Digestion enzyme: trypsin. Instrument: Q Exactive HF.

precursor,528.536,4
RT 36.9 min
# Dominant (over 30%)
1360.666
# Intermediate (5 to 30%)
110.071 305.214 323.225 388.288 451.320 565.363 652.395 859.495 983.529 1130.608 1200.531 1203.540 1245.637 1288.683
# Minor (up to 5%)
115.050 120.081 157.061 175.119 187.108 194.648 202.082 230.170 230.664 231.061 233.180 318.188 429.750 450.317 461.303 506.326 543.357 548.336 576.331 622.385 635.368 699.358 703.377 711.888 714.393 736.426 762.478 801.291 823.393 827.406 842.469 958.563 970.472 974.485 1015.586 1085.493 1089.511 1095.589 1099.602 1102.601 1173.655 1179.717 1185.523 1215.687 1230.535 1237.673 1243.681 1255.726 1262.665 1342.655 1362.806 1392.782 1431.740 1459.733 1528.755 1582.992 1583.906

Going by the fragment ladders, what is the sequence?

The uncharged mass of the precursor at m/z 528.536 (4+) is 2110.115 Da.

y series, C-terminal end first, starting from the mass of water plus a proton (19.018):
y1 451.320: +432.302 = K(+304.21)
y2 565.363: +114.043 = N
y3 652.395: +87.032 = S
The last y ion falls 1458.73 short of MH+, which corresponds to a gap that this step does not resolve

Starting from a proton (1.007), the b series reads from the N-terminus:
b ion 859.495: +858.488 = a gap that this step does not resolve
b ion 958.563: +99.068 = V
b ion 1015.586: +57.023 = G
b ion 1130.608: +115.022 = D
b ion 1245.637: +115.029 = D
b ion 1360.666: +115.029 = D
b ion 1459.733: +99.067 = V
Interval from the last b ion to the full peptide (MH+ less H2O): 633.38 = a gap that this step does not resolve

What the steps support is [858.488 Da]VGDDDVSNK[+304.2071]; they leave the rest open.

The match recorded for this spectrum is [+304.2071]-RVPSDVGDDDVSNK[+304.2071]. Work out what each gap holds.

[+304.2071]-RVPSD accounts for the 858.488 gap (calc. 858.488).
Peptide mass: 2110.115 Da (calculated).

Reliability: very high
Matched peaks:
* 1360.666 = b(10)
* 1130.608 = b(8)
* 1245.637 = b(9)
* 859.495 = b(5)
* 451.320 = y(1)
* 652.395 = y(3)
* 565.363 = y(2)
* 305.214 = whole tag
* 548.336 = y(2)-NH3
* 1015.586 = b(7)
* 1459.733 = b(11)
* 958.563 = b(6)
* 1528.755 = b(12)-H2O
* 635.368 = y(3)-NH3
* 1342.655 = b(10)-H2O
* 543.357 = b(2)-NH3
* 842.469 = b(5)-NH3
* 202.082 = internal SN
* 318.188 = y(3)-NH3++
* 231.061 = internal DD
* 1431.740 = a(11)
* 187.108 = internal VS